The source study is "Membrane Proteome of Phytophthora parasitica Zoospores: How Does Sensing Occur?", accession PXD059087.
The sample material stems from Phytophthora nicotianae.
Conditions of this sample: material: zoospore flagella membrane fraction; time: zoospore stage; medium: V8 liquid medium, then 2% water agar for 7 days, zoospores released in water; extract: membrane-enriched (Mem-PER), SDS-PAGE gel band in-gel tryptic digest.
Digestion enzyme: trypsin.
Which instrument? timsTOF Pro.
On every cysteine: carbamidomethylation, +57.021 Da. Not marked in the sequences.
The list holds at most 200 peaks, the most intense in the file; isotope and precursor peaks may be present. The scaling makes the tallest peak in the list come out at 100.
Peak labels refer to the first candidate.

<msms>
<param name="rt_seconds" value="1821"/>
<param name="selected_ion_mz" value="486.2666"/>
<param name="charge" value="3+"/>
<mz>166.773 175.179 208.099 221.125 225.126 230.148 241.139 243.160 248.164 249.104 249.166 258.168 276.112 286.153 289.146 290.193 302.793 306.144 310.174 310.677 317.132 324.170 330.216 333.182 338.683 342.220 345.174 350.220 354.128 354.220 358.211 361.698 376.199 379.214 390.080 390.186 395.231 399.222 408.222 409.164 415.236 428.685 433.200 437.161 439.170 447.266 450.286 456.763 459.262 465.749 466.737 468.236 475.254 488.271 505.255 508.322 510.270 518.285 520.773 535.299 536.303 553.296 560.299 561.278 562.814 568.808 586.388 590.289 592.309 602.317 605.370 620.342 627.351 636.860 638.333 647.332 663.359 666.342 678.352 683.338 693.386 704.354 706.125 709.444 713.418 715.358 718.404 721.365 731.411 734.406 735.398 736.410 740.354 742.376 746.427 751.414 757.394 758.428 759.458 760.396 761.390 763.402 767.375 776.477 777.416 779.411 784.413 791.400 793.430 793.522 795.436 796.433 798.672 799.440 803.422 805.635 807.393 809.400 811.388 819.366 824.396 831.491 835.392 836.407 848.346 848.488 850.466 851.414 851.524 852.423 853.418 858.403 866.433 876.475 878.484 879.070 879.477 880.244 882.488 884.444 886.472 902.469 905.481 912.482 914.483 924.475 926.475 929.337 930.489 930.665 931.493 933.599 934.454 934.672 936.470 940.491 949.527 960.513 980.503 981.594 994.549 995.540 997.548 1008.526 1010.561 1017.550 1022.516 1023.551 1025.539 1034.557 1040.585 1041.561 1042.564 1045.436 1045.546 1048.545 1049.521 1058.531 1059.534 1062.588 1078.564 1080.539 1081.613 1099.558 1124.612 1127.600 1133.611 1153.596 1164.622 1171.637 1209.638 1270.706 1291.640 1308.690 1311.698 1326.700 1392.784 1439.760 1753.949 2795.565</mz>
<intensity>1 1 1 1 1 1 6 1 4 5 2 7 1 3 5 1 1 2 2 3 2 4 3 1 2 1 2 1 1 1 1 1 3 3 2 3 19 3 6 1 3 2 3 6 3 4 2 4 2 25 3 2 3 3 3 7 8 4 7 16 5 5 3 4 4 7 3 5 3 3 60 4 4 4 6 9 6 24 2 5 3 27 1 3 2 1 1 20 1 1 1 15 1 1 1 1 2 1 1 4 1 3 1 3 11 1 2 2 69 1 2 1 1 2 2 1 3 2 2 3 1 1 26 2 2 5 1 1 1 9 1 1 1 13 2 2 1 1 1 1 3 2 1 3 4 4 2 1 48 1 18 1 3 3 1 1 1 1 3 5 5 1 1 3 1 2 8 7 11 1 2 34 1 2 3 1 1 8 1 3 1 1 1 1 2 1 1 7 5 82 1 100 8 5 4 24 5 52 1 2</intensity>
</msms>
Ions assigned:
y2-H2O	230.148
y2	248.164
y2 iso1	249.166
b2	286.153
b5-NH3++	324.170
internal LQH	379.214
y3	395.231
internal PIFT	459.262
y8++	465.749
y4	508.322
b4-NH3	510.270
y9-H2O++	520.773
y5	605.370
y11-NH3++	627.351
b5-NH3	647.332
b6-NH3	704.354
y6-H2O	718.404
y6	736.410
y7	793.430
b7-NH3	835.392
b7	852.423
y8-H2O	912.482
y8	930.489
y8 iso1	931.493
b9-NH3	1045.546
y10	1171.637
b10	1209.638
y11	1270.706
Potential peptides:
#1 WVLQHGMPIFTK: 99%
PTMs: none
Formula: C70H105N17O15S
Matched intensity: 48%
Bonds covered: 9 of 11
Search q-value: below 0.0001
Residues the ladder does not order: L3-Q4, T11-K12